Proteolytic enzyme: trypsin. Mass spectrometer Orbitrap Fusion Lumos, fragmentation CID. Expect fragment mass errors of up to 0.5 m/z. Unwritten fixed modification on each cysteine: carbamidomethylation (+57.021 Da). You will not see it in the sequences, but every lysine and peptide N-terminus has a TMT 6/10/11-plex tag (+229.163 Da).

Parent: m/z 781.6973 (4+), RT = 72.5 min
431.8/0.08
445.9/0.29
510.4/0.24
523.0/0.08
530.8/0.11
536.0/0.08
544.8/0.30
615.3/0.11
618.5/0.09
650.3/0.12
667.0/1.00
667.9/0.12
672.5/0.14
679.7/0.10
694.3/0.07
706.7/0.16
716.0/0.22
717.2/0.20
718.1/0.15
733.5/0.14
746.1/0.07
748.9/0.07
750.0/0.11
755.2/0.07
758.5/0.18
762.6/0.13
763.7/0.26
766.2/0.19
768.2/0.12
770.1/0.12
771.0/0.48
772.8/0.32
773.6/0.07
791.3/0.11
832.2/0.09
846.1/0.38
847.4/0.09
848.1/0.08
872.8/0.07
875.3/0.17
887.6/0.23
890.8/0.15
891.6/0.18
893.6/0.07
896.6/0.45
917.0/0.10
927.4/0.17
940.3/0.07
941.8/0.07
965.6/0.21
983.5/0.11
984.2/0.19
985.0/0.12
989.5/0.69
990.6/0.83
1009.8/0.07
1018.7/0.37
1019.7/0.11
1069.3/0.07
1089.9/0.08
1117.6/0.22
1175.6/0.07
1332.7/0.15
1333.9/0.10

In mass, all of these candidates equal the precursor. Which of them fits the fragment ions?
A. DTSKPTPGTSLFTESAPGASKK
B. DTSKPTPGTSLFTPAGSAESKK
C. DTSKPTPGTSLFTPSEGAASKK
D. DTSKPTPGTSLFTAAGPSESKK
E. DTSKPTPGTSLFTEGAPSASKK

C, DTSKPTPGTSLFTPSEGAASKK. Matched b and y ions: 24 for A, 24 for B, 26 for C, 22 for D and 24 for E.

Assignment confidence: 0.99
Peak identities: 445.9: b4^2 | 510.4: y6^2 | 544.8: b6^2 | 618.5: y8^2 | 667.0: y9^2 | 672.5: b9^2 | 679.7: y16^3 | 716.0: b10^2 | 733.5: y2 | 772.8: b11^2 | 791.3: y11^2 | 846.1: b12^2 | 847.4: y12^2 | 887.6: b13-18^2 or y20-18^3 | 891.6: y4 | 893.6: y20^3 | 896.6: b13^2 | 917.0: b21^3 | 927.4: y21^3 | 941.8: y14^2 | 1009.8: y16-18^2 | 1018.7: y16^2 | 1069.3: y17^2 | 1332.7: y9 | 1333.9: y9+i